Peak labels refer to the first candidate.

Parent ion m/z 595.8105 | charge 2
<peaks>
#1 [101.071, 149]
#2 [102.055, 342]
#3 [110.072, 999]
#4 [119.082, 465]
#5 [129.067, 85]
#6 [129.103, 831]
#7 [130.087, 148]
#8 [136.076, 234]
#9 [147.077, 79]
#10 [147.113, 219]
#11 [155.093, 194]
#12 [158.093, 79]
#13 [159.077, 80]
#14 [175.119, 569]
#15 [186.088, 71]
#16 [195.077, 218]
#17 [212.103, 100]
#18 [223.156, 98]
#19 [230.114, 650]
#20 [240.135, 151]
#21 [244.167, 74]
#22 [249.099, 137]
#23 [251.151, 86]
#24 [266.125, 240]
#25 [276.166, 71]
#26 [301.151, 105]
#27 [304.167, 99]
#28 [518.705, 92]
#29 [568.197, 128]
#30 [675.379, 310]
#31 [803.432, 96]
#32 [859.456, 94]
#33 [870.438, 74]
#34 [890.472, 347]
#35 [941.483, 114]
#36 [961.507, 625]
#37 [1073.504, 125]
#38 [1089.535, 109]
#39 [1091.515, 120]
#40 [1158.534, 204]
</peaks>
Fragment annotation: imm Q at 101.07, y1-NH3 at 158.09, y1 at 175.12, b2-H2O at 212.10, b2 at 230.11, y2 at 276.17, b3 at 301.15, y6 at 675.38, y7 at 803.43, y8 at 890.47, y9 at 961.51
Candidate: TQASQGTLQTR (99%)
PTMs: none | Chemical formula: C47H83N17O19 | Monoisotopic mass: 1189.6051 Da | Precursor mass error: +1.1 ppm | Intensity explained: 34% | Bonds covered: 6 of 10 | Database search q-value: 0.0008 | Species: Homo sapiens | Termini: one end was not made by the enzyme | Order not shown by the fragments: T1-Q2, G6-Q9

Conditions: Taxon: Homo sapiens. Recorded for this sample: strain: HCT116 RAD21-mAID-mClover OsTIR1; material: chromatin-bound protein immunoprecipitate. Protease for the digest: trypsin. Analysis was carried out on Q Exactive. The peak lists were processed by MaxQuant, which moves fragments of known charge to their 1+ m/z.